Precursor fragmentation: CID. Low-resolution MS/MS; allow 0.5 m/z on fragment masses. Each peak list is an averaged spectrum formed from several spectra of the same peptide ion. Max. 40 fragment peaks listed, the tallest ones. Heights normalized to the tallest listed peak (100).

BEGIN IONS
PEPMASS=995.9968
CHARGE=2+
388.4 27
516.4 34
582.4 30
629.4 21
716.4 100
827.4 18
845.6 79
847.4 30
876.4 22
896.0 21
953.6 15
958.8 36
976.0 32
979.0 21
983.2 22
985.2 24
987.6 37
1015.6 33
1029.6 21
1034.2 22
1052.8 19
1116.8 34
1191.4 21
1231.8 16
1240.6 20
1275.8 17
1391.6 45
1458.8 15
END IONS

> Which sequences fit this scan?
ISGLGTAC[Carbamidomethyl]DSALESIQNVR (very high)

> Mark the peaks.
388.4	y3
516.4	y4
629.4	y5
716.4	y6
845.6	y7
958.8	y8
1029.6	y9
1116.8	y10
1231.8	y11
1391.6	y12
896.0	y17++
1275.8	b13
582.4	b7-H2O
1015.6	b11-H2O

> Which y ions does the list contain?
y3, y4, y5, y6, y7, y8, y9, y10, y11, y12 and y17.

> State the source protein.
Polyamine deacetylase HDAC10 (hdac10, F1QCV2), residues 331 to 349.

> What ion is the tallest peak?
m/z 716.4 is assigned as y6, that is, the last 6 residues (SIQNVR), charge 1+.

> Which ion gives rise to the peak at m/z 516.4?
At m/z 516.4: y4, corresponding to the last 4 residues (QNVR), charge 1+.